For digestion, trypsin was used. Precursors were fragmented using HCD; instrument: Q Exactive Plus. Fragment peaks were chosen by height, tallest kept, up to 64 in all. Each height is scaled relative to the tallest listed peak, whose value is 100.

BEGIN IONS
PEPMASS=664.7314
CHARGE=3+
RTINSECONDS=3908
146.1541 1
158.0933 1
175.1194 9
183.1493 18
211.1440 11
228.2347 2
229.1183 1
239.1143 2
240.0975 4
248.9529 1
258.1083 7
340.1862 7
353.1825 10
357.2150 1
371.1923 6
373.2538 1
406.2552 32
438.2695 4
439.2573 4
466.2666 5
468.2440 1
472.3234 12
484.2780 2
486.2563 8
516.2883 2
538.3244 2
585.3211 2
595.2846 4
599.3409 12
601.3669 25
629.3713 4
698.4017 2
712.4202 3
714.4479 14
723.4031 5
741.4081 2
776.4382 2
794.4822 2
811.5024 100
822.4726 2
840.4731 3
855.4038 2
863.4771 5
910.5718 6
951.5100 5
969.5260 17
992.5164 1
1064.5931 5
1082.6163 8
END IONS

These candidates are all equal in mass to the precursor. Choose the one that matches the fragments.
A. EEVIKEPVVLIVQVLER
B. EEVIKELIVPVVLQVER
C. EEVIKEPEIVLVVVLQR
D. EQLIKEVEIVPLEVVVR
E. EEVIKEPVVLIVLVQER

D (EQLIKEVEIVPLEVVVR).

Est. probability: 99%
Peak annotations: 158.0933 y1-NH3 | 175.1194 y1 | 183.1493 int. PL-CO | 211.1440 int. PL | 229.1183 int. EV | 240.0975 b2-H2O | 258.1083 b2 | 340.1862 int. PLE | 353.1825 b3-H2O | 357.2150 int. KEV | 371.1923 b3 | 373.2538 y3 | 406.2552 y7++ | 439.2573 int. EIVP | 466.2666 b4-H2O | 472.3234 y4 | 484.2780 b4 | 486.2563 int. KEVE | 538.3244 int. PLEVV | 601.3669 y5 | 714.4479 y6 | 723.4031 b6-H2O | 741.4081 b6 | 794.4822 y7-NH3 | 811.5024 y7 | 822.4726 b7-H2O | 840.4731 b7 | 910.5718 y8 | 951.5100 b8-H2O | 969.5260 b8 | 1064.5931 b9-H2O | 1082.6163 b9